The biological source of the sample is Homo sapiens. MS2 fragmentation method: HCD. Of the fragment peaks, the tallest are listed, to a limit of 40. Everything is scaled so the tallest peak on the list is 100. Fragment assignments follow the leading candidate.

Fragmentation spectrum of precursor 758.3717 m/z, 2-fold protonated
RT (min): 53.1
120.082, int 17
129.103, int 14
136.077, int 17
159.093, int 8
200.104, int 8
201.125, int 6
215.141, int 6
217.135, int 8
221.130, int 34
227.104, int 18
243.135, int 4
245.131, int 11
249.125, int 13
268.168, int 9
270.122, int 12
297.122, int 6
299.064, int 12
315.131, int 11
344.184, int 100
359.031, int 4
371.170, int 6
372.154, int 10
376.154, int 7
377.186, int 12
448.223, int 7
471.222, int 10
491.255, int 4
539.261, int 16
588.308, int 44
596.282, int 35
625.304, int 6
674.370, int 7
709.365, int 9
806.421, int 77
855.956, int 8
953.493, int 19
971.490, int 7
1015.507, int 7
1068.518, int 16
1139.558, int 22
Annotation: 120.082 -> immonium F; 200.104 -> int QA; 217.135 -> int FP-CO; 221.130 -> a2; 245.131 -> int FP; 249.125 -> b2; 268.168 -> int PLG; 270.122 -> y3; 315.131 -> int QAD; 371.170 -> y4; 377.186 -> b3; 448.223 -> b4; 539.261 -> y6; 596.282 -> y7; 625.304 -> y13-H2O²⁺; 709.365 -> y8; 806.421 -> y9; 953.493 -> y10; 1068.518 -> y11; 1139.558 -> y12
Proposed sequence: TFQADFPLGPATHGG, 99%
Modified residues: none; Calculated mass: 1514.7154 Da; Mass error: +8.9 ppm; Share of listed intensity explained: 54%; Neutral mass: 1514.729 Da; Residues whose order the peaks leave open: T1-F2, P10-A11, H13-G15